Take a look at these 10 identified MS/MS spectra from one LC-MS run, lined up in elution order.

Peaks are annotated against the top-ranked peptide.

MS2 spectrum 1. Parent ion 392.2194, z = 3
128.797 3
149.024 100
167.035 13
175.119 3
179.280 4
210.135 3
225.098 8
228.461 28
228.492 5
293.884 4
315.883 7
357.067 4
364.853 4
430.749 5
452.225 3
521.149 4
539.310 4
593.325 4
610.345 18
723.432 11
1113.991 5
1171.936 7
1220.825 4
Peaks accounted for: [(175.12, "y1"), (430.75, "y7 2+"), (452.23, "b4"), (539.31, "y4"), (593.33, "y5-NH3"), (610.35, "y5"), (723.43, "y6")]
Best hit: LNSHLAQHVR
ID confidence: secure

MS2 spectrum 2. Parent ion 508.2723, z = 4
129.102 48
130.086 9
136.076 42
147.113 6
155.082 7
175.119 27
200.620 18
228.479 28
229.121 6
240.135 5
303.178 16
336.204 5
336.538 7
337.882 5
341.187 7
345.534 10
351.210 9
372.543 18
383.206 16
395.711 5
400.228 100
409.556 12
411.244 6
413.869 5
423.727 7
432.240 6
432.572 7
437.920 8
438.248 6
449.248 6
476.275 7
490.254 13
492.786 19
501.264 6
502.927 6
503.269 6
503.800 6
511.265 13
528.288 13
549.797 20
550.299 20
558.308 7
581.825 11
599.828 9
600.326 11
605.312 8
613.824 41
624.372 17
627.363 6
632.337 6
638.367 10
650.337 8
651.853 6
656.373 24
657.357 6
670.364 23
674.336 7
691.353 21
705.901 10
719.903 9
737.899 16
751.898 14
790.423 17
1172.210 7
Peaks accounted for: [(136.08, "imm. Y"), (155.08, "internal-PG"), (175.12, "y1"), (200.62, "y4 2+"), (303.18, "y3"), (383.21, "y4-NH3"), (400.23, "y4"), (409.56, "b10 3+"), (432.24, "b7-NH3 2+"), (476.28, "b8 2+"), (511.27, "y5-NH3"), (528.29, "y5"), (549.80, "b9 2+"), (550.30, "b9 2+ isotope"), (605.31, "b10-NH3 2+"), (613.82, "b10 2+"), (627.36, "b5"), (670.36, "b11 2+"), (674.34, "y6-NH3"), (691.35, "y6"), (751.90, "b12 2+")]
Best hit: IRNKDRPAM(+15.99)QLYQPGAR
ID confidence: secure

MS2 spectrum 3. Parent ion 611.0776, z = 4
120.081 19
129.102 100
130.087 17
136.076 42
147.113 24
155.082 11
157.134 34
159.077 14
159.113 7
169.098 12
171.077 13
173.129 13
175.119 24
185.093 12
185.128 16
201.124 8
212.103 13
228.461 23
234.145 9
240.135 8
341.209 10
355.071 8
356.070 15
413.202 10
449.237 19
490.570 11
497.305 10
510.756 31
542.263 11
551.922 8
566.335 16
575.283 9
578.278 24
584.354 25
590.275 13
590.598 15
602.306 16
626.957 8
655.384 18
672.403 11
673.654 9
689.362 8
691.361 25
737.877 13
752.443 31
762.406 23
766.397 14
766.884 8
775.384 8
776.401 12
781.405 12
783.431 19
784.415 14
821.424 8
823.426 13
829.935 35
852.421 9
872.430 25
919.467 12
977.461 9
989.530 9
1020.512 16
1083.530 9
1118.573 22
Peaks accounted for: [(129.10, "y1-H2O"), (130.09, "y1-NH3"), (147.11, "y1"), (234.15, "y2"), (413.20, "internal-PSVE"), (449.24, "y4"), (497.31, "b5"), (566.34, "b6-H2O"), (578.28, "y5"), (655.38, "b7"), (691.36, "y6"), (737.88, "y13 2+"), (762.41, "y7"), (766.40, "b8-NH3"), (775.38, "b15-NH3 2+"), (781.41, "y14 2+"), (783.43, "b8"), (821.42, "y15-NH3 2+"), (829.94, "y15 2+"), (989.53, "y9"), (1118.57, "y10")]
Best hit: KTGPLSAQPSVEKENLAIESQSK
ID confidence: secure

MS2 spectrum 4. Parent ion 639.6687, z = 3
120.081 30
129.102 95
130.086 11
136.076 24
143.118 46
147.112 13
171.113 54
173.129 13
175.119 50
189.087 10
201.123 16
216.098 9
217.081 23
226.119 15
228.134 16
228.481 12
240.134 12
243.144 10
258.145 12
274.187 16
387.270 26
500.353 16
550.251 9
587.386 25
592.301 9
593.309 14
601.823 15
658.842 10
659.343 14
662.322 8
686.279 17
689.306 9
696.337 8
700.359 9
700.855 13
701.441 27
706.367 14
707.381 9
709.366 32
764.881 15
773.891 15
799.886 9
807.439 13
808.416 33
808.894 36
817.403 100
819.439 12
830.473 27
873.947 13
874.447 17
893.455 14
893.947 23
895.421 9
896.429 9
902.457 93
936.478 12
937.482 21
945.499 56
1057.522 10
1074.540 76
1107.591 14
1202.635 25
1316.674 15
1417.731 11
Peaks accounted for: [(143.12, "a2"), (171.11, "b2"), (173.13, "internal-IS-CO"), (175.12, "y1"), (189.09, "internal-SE-CO"), (201.12, "internal-IS"), (216.10, "internal-TN"), (217.08, "internal-SE"), (240.13, "internal-KE-H2O"), (243.14, "internal-NK"), (258.15, "internal-KE"), (274.19, "y2"), (387.27, "y3"), (500.35, "y4"), (587.39, "y5"), (593.31, "y10-NH3 2+"), (601.82, "y10 2+"), (658.84, "y11 2+"), (659.34, "y11 2+ isotope"), (700.36, "y12-H2O 2+"), (700.86, "y12-NH3 2+"), (709.37, "y12 2+"), (764.88, "y13-H2O 2+"), (773.89, "y13 2+"), (808.89, "y14-NH3 2+"), (817.40, "y14 2+"), (830.47, "y7"), (873.95, "y15 2+"), (874.45, "y15 2+ isotope"), (893.46, "y16-H2O 2+"), (893.95, "y16-NH3 2+"), (902.46, "y16 2+"), (945.50, "y8"), (1057.52, "y9-NH3"), (1074.54, "y9"), (1202.64, "y10"), (1316.67, "y11"), (1417.73, "y12")]
Best hit: IGISETNKEDENSLLVR
ID confidence: secure

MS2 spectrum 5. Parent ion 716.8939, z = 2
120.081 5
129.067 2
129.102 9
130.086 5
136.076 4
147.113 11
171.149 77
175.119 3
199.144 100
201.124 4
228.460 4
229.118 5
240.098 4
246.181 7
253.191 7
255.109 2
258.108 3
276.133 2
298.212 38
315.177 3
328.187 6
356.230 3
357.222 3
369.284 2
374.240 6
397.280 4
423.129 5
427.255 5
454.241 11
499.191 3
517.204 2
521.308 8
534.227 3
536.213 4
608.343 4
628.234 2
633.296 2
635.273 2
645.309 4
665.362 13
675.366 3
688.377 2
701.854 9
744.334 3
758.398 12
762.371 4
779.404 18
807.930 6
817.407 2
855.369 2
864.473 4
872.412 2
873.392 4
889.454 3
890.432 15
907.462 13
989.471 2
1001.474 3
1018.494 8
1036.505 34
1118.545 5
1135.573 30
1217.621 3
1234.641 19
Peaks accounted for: [(120.08, "imm. F"), (129.10, "y1-H2O"), (130.09, "y1-NH3"), (147.11, "y1"), (171.15, "a2"), (199.14, "b2"), (201.12, "internal-VE-CO"), (229.12, "internal-VE"), (240.10, "internal-EQ-H2O"), (246.18, "y2"), (258.11, "internal-EQ"), (276.13, "internal-FQ"), (298.21, "b3"), (328.19, "internal-VVE"), (356.23, "y3-H2O"), (369.28, "a4"), (374.24, "y3"), (397.28, "b4"), (427.26, "internal-VVVE"), (521.31, "y4"), (608.34, "y5"), (665.36, "y6"), (762.37, "y7-NH3"), (779.40, "y7"), (889.45, "y8-H2O"), (890.43, "y8-NH3"), (907.46, "y8"), (1018.49, "y9-H2O"), (1036.51, "y9"), (1118.55, "y10-NH3"), (1135.57, "y10"), (1217.62, "y11-NH3"), (1234.64, "y11")]
Best hit: VVVVEQNGSFQVK
ID confidence: secure

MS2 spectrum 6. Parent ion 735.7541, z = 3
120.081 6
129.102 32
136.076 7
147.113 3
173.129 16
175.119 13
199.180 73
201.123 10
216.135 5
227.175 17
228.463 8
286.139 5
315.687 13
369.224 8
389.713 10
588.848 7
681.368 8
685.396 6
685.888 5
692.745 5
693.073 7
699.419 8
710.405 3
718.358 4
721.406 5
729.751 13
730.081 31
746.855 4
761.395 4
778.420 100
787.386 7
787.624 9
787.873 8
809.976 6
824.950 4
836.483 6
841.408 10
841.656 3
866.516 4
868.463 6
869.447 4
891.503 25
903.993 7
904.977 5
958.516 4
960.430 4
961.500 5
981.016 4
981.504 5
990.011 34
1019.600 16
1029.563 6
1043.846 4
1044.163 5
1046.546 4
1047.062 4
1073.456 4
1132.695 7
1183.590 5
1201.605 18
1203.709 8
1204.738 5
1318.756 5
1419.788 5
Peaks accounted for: [(175.12, "y1"), (588.85, "y10 2+"), (685.40, "b12 2+"), (692.75, "y18 3+"), (693.07, "y18 3+ isotope"), (699.42, "y6"), (729.75, "parent-H2O 3+"), (730.08, "parent-NH3 3+"), (809.98, "y14 2+"), (836.48, "y7"), (866.52, "y15 2+"), (1029.56, "b9")]
Best hit: ETSRITVLEALRHPIQVSR
ID confidence: probable

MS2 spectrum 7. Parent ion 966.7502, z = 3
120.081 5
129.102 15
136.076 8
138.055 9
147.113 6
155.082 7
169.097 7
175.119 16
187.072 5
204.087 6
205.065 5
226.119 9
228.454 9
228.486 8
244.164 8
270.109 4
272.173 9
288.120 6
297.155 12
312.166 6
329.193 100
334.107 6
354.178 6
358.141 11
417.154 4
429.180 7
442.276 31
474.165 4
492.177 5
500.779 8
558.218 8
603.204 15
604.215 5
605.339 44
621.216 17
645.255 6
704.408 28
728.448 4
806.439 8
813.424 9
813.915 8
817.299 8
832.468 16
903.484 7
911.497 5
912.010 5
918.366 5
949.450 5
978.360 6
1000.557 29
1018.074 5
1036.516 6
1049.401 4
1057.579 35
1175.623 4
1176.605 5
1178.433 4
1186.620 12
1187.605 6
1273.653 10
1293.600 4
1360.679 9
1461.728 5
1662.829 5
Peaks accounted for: [(136.08, "imm. Y"), (155.08, "internal-GP"), (169.10, "internal-PA"), (175.12, "y1"), (187.07, "internal-GE"), (205.07, "b2"), (226.12, "internal-GPA"), (270.11, "internal-ETG-H2O"), (288.12, "internal-ETG"), (297.16, "internal-PAQ"), (312.17, "y3-NH3"), (329.19, "y3"), (334.11, "b3"), (354.18, "internal-GPAQ"), (358.14, "internal-EPM"), (429.18, "internal-PMEA"), (442.28, "y4"), (474.17, "b5-H2O"), (492.18, "b5"), (500.78, "y9 2+"), (603.20, "b6-H2O"), (605.34, "y5"), (621.22, "b6"), (645.26, "internal-PMEAES"), (704.41, "y6"), (832.47, "y7"), (978.36, "b9"), (1000.56, "y9"), (1049.40, "b10"), (1057.58, "y10"), (1178.43, "b11"), (1186.62, "y11"), (1273.65, "y12"), (1360.68, "y13"), (1461.73, "y14")]
Best hit: TCETGEPMEAESGDTSSEGPAQVYLPGR
ID confidence: secure

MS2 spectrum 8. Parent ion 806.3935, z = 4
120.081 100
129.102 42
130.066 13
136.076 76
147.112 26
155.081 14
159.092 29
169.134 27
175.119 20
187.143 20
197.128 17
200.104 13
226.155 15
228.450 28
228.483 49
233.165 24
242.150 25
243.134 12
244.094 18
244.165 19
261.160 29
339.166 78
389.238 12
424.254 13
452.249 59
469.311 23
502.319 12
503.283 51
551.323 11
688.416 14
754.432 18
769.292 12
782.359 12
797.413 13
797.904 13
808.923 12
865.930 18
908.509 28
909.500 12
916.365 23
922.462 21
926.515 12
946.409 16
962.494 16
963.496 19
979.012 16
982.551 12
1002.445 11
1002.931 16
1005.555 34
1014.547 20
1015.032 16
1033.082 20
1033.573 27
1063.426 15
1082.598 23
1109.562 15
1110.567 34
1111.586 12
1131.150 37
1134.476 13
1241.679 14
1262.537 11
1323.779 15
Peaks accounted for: [(120.08, "imm. F"), (129.10, "y1-H2O"), (130.07, "y2-NH3 2+"), (136.08, "imm. Y"), (147.11, "y1"), (159.09, "imm. W"), (244.09, "internal-AGD"), (389.24, "y3"), (502.32, "y4"), (503.28, "y9 2+"), (688.42, "y6"), (769.29, "b6"), (908.51, "y8"), (916.37, "b7"), (1002.45, "b17 2+"), (1005.56, "y9"), (1063.43, "b8"), (1134.48, "b9"), (1262.54, "b10")]
Best hit: SWDHNEFFAQFAGDHTLLTPGYSVIIEK
ID confidence: probable

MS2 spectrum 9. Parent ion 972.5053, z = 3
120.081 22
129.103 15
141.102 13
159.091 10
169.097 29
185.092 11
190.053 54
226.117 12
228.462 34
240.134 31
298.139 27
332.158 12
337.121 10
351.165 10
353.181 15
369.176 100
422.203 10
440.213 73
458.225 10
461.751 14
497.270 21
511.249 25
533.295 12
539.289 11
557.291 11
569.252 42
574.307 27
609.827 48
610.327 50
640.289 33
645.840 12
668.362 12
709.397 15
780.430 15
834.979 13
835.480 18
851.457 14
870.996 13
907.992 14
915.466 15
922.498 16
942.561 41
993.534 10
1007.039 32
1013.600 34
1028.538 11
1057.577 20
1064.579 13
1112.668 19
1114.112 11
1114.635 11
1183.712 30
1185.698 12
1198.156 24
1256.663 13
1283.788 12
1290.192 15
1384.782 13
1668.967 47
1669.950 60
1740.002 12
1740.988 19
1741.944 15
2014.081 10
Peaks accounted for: [(120.08, "imm. F"), (190.05, "b1"), (337.12, "b2"), (907.99, "y15 2+"), (915.47, "y7"), (1007.04, "y17 2+"), (1028.54, "y8"), (1057.58, "y18 2+"), (1114.11, "y19 2+"), (1198.16, "y21 2+"), (1256.66, "y10"), (1290.19, "y23 2+")]
Best hit: (+42.01)-M(+15.99)FPSPALTPTPFSVKDILNLEQQQR
ID confidence: probable

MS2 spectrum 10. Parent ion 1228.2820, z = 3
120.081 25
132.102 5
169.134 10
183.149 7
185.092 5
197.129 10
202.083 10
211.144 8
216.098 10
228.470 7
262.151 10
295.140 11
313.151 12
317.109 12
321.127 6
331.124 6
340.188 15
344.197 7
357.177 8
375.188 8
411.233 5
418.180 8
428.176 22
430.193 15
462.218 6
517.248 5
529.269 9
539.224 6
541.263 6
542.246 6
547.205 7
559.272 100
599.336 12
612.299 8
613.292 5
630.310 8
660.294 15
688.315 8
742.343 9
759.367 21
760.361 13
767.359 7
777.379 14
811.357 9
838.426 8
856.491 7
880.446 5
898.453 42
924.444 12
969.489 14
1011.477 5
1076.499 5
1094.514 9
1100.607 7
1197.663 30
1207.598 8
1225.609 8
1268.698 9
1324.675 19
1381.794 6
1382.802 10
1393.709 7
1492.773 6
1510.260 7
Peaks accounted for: [(120.08, "imm. F"), (132.10, "y1"), (183.15, "internal-PL-CO"), (185.09, "internal-PS"), (202.08, "b2"), (211.14, "internal-PL"), (216.10, "internal-SQ"), (295.14, "internal-PSQ-H2O"), (313.15, "internal-PSQ"), (317.11, "b3"), (331.12, "internal-SQD"), (340.19, "internal-PLE"), (357.18, "y3-H2O"), (375.19, "y3"), (428.18, "internal-PSQD"), (430.19, "b4"), (462.22, "y4"), (541.26, "y5-H2O"), (542.25, "y5-NH3"), (559.27, "y5"), (612.30, "b6-H2O"), (630.31, "b6"), (688.32, "y6"), (759.37, "b7-H2O"), (777.38, "b7"), (880.45, "y8-H2O"), (898.45, "y8"), (969.49, "y9")]
Best hit: NSDLVTFPPESGASGQLSTLVSVGQLEAPLEPSQDL
ID confidence: probable

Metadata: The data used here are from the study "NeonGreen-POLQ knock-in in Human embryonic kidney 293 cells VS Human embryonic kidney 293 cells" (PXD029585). The sample originates from Homo sapiens. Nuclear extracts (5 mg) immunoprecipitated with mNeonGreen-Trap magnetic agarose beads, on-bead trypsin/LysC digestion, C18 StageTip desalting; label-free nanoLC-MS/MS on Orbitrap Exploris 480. Conditions of this sample: strain: HEK-293T; material: nuclear extract; extract: mNeonGreen-Trap immunoprecipitation. Digestion of the proteins employed trypsin. Acquisition: HCD on Orbitrap Exploris 480.